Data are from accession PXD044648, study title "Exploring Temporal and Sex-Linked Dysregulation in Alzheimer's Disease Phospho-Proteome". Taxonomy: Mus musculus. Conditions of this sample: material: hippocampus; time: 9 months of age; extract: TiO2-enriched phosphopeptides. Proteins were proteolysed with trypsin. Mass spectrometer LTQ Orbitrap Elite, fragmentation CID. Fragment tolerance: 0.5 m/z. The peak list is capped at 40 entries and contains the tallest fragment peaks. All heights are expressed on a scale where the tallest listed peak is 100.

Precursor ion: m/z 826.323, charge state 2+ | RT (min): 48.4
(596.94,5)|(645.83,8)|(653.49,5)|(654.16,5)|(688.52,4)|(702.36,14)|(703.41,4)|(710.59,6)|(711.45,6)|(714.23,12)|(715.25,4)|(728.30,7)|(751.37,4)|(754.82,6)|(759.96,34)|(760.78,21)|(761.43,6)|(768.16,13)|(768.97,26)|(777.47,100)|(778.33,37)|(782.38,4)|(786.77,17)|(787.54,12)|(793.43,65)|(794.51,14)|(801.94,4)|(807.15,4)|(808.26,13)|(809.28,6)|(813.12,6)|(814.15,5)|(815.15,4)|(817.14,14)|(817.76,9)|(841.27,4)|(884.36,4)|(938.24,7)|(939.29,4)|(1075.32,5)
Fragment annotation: 714.23 [y7]; 884.36 [y9 +AV]; 654.16 [b5]; 768.16 [b6 +N]; 938.24 [b8 +AV]; 1075.32 [b9 +H]; 702.36 [b13^2]; 759.96 [b14^2 +D]; 645.83 [y12^2 or b12^2]; 777.47 [precursor-H3PO4^2]; 817.14 [precursor-H2O^2]; 715.25 [y7+i]; 939.29 [b8+i]
Best match: HGS[+79.9663]YENAVHSGALDD - 75% / HGSY[+79.9663]ENAVHSGALDD - 25%
Species: Mus musculus